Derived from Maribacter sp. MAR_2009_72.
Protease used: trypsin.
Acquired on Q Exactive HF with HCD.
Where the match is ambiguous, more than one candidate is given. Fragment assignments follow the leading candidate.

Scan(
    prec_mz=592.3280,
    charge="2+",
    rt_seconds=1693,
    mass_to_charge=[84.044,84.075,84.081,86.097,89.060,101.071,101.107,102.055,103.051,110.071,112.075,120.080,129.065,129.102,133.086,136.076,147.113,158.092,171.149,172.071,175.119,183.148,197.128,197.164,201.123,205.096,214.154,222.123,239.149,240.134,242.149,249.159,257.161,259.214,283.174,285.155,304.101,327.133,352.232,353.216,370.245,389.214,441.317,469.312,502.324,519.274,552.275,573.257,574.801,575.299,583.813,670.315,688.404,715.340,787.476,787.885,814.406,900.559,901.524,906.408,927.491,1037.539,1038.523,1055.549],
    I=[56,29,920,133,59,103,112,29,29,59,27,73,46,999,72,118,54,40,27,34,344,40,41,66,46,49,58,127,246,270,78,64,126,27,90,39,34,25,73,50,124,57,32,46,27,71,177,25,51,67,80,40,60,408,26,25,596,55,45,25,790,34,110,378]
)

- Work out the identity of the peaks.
  m/z 175.119: y1
m/z 389.214: y3
m/z 552.275: y4
m/z 715.340: y5
m/z 814.406: y6
m/z 927.491: y7
m/z 1055.549: y8
m/z 257.161: b2
m/z 370.245: b3
m/z 469.312: b4
m/z 158.092: y1-NH3
m/z 1037.539: y8-H2O
m/z 1038.523: y8-NH3
m/z 519.274: y8-H2O^2
m/z 239.149: b2-H2O
m/z 240.134: b2-NH3
m/z 352.232: b3-H2O
m/z 353.216: b3-NH3
m/z 101.107: a1
m/z 441.317: a4
m/z 583.813: p-NH3^2
m/z 214.154: QI-CO internal
m/z 242.149: QI internal
m/z 327.133: YY internal
m/z 84.044: imm. Q-NH3
m/z 84.081: imm. K-NH3
m/z 86.097: imm. L/I
m/z 101.071: imm. Q
m/z 136.076: imm. Y

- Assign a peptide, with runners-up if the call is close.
  KQIVYYVDR (confident, 99%)

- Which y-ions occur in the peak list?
  y1, y3, y4, y5, y6, y7 and y8.

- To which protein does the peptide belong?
  Zinc-dependent metalloprotease (SAMN05192540_0497, A0A1H4JPF0, Maribacter dokdonensis), residues 308 to 316; it is shared, with other genes numbering 3.